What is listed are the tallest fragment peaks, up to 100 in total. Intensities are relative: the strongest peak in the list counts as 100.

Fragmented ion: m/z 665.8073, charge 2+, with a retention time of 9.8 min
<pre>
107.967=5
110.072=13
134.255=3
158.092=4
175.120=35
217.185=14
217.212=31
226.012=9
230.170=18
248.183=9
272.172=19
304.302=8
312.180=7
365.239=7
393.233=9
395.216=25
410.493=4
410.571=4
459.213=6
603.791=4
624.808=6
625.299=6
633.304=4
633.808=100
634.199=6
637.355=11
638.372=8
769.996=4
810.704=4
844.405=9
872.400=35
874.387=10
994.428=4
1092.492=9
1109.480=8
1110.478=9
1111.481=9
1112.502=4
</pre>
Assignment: [+229.1629]-YYNSDM[+15.9949]HR (fairly confident)
Explained intensity: 60%
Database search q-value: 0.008
Ions assigned: 110.072 = immonium H, 158.092 = y1-NH3, 175.120 = y1, 230.170 = whole tag, 312.180 = y2, 365.239 = a1, 393.233 = b1, 395.216 = y3-CH4SO, 459.213 = y3, 633.808 = precursor-CH4SO++, 844.405 = a5, 872.400 = b5, 874.387 = y7-CH4SO, 1092.492 = b7-CH4SO

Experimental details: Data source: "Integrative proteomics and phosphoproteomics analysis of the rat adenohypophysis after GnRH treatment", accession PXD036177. The sample under study is from Rattus norvegicus. The sample was digested using trypsin. Tandem mass spectra were obtained on Q Exactive HF by means of HCD fragmentation.